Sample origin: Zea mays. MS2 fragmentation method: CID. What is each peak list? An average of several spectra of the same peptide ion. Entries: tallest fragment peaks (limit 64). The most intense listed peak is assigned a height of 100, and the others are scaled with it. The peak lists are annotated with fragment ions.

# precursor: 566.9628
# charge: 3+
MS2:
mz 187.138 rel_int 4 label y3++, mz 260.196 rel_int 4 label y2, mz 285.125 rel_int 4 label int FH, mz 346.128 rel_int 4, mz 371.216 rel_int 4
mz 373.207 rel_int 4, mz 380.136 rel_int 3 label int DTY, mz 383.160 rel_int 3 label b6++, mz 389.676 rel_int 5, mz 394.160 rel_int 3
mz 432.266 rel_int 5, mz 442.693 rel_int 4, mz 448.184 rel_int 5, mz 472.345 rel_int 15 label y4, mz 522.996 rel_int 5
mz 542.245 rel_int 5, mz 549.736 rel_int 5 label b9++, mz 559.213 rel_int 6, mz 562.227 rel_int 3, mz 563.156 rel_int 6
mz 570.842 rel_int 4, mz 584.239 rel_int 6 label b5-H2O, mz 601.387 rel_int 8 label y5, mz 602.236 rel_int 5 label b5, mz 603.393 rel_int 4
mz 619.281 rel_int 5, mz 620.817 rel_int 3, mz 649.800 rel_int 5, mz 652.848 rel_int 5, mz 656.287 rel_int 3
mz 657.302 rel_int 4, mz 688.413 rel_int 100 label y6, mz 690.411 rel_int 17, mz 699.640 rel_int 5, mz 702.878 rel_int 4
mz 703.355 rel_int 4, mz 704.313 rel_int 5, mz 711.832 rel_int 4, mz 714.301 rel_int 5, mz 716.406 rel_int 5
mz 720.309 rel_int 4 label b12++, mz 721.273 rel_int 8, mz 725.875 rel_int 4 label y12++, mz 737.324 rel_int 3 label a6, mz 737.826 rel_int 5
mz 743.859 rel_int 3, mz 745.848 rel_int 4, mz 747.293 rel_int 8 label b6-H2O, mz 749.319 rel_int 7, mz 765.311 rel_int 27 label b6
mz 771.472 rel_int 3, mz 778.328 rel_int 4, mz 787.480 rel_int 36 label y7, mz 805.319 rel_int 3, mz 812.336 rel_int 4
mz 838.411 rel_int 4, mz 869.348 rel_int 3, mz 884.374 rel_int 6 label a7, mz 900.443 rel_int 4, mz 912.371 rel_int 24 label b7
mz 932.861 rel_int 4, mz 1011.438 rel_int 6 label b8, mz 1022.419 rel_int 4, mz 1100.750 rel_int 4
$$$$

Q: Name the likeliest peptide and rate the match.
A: TFHDTYFVSEVILK
Estimated confidence: very high, 99%

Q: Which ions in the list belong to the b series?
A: b5, b6, b7, b8, b9 and b12.

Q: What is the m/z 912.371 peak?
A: That peak, m/z 912.371, is b7: the first 7 residues (TFHDTYF), charge 1+.